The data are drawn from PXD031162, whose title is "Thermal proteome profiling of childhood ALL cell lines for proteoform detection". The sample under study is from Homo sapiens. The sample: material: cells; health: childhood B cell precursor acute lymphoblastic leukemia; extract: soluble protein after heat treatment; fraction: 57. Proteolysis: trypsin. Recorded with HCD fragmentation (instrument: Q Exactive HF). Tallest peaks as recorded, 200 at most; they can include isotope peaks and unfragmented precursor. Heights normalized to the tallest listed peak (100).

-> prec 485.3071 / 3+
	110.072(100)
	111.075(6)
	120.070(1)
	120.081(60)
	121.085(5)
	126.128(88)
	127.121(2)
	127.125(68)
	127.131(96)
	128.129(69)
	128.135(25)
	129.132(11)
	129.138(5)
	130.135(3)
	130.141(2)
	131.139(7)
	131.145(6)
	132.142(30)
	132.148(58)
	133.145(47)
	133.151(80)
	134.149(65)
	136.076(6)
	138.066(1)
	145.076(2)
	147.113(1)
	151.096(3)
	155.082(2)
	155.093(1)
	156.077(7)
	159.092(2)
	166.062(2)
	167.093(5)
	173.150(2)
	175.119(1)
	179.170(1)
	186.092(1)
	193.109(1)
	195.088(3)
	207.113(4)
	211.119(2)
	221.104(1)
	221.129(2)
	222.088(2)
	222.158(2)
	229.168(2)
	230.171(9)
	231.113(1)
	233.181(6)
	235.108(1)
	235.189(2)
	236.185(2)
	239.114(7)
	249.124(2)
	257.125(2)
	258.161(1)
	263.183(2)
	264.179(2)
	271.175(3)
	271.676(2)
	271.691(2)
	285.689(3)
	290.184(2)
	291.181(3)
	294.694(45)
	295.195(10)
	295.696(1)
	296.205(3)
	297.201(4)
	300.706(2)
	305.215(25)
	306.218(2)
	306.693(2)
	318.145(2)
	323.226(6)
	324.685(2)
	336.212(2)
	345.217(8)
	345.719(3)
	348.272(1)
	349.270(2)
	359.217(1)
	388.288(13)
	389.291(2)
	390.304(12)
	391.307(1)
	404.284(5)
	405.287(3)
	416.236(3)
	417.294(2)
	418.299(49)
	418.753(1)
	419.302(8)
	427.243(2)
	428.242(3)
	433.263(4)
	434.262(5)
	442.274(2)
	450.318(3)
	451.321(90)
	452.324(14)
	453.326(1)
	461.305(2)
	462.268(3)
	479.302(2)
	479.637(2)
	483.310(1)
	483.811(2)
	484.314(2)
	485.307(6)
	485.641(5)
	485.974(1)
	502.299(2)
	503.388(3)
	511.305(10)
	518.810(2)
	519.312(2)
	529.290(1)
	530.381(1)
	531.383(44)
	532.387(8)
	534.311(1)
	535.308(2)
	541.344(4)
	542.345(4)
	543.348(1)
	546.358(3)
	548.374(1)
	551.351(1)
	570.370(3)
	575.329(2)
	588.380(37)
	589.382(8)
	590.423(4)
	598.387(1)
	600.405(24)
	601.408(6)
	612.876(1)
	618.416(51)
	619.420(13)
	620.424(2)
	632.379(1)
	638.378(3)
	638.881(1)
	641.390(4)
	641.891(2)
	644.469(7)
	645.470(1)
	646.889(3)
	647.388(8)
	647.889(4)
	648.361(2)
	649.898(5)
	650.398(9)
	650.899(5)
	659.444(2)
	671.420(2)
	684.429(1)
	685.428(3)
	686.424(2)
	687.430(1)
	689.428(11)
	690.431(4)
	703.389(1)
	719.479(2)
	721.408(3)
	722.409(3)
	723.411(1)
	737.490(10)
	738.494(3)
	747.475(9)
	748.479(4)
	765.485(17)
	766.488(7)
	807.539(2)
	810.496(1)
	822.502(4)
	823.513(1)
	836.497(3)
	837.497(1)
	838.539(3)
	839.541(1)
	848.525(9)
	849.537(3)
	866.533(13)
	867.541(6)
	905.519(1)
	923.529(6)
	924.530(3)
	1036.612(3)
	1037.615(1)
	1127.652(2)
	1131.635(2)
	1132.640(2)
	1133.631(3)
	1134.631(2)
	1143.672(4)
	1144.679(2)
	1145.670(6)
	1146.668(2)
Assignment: [TMTpro]-LLSFTHK[TMTpro] [99%]
Modified residues: a TMTpro tag on the N-terminus and a TMTpro tag on K7; Calculated mass: 1452.8950 Da; Error: +3.1 ppm; Cleavages seen: 6 of 6; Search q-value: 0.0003; From protein: von Willebrand factor A domain-containing protein 8 (VWA8, A3KMH1); Protein's organism: Homo sapiens; Neutral mass: 1452.899 Da
Fragment ions: 110.072 = Imm-H; 111.075 = Imm-H M+1; 120.081 = Imm-F; 121.085 = Imm-F M+1; 126.128 = reporter ion; 127.121 = reporter ion; 127.125 = reporter ion; 127.131 = reporter ion; 128.129 = reporter ion; 128.135 = reporter ion; 129.132 = reporter ion; 129.138 = reporter ion; 130.135 = reporter ion; 130.141 = reporter ion; 131.139 = reporter ion; 131.145 = reporter ion; 132.142 = reporter ion; 132.148 = reporter ion; 133.145 = reporter ion; 133.151 = reporter ion; 134.149 = reporter ion; 207.113 = internal SF-CO; 211.119 = internal TH-CO; 221.104 = internal TH-H2O; 221.129 = internal FT-CO; 231.113 = internal FT-H2O; 235.108 = internal SF; 239.114 = internal TH; 249.124 = internal FT; 294.694 = y2++; 295.195 = y2++ M+1; 295.696 = y2++ M+2; 305.215 = whole tag; 306.218 = whole tag M+1; 336.212 = y3-H2O++; 345.217 = y3++; 345.719 = y3++ M+1; 390.304 = a1; 391.307 = a1 M+1; 418.299 = b1; 418.753 = y4++; 419.302 = b1 M+1; 451.321 = y1; 452.324 = y1 M+1; 453.326 = y1 M+2; 462.268 = y5++; 479.302 = prec-H2O+++; 479.637 = prec-H2O+++ M+1; 485.307 = prec+++; 485.641 = prec+++ M+1; 485.974 = prec+++ M+2; 502.299 = b6++; 503.388 = a2; 518.810 = y6++; 519.312 = y6++ M+1; 531.383 = b2; 532.387 = b2 M+1; 570.370 = y2-H2O; 588.380 = y2; 589.382 = y2 M+1; 590.423 = a3; 600.405 = b3-H2O; 601.408 = b3-H2O M+1; 618.416 = b3; 619.420 = b3 M+1; 620.424 = b3 M+2; 671.420 = y3-H2O; 689.428 = y3; 690.431 = y3 M+1; 737.490 = a4; 738.494 = a4 M+1; 747.475 = b4-H2O; 748.479 = b4-H2O M+1; 765.485 = b4; 766.488 = b4 M+1; 836.497 = y4; 837.497 = y4 M+1; 838.539 = a5; 839.541 = a5 M+1; 848.525 = b5-H2O; 866.533 = b5; 867.541 = b5 M+1; 905.519 = y5-H2O; 923.529 = y5; 924.530 = y5 M+1; 1036.612 = y6; 1037.615 = y6 M+1